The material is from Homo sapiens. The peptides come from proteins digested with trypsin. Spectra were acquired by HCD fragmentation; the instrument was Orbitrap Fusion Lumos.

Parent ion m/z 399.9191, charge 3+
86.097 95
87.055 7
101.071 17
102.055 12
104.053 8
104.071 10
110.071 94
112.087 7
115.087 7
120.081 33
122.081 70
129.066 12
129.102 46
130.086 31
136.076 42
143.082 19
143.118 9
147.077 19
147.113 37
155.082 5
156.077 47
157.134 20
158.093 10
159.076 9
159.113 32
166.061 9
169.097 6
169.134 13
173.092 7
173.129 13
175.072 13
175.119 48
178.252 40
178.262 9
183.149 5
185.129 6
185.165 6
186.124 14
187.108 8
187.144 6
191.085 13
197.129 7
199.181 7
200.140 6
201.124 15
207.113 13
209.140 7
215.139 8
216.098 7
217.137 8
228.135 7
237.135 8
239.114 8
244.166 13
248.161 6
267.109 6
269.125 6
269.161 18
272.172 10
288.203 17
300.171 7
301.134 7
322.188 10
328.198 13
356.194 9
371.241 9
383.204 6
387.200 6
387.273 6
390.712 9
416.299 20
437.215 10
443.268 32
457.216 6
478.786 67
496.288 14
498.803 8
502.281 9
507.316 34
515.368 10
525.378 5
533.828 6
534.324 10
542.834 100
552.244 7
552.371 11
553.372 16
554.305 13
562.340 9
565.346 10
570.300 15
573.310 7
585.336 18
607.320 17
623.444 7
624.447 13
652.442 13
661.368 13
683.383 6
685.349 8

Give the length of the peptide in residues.
10 amino acid residues.

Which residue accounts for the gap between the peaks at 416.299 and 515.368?
The observed gap, 99.069, agrees with the residue mass of valine (V), 99.068.

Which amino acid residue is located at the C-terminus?
The residue is lysine (K).

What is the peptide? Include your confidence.
LANRDLVLRK
ID confidence: firm

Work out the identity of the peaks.
86.097 L/I immonium
87.055 N immonium
112.087 R-NH3 immonium
129.102 y1-H2O
130.086 y1-NH3
147.113 y1
157.134 a2
185.129 b2
200.140 y3-NH3^2
416.299 y3
457.216 int. ANRD
498.803 y8-NH3^2
507.316 y8^2
515.368 y4
533.828 y9-H2O^2
534.324 y9-NH3^2
542.834 y9^2
570.300 b5
683.383 b6

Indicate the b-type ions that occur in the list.
b2, b5 and b6.

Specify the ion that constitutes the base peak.
m/z 542.834 is labelled y9^2, which refers to the last 9 residues (ANRDLVLRK), charge 2+.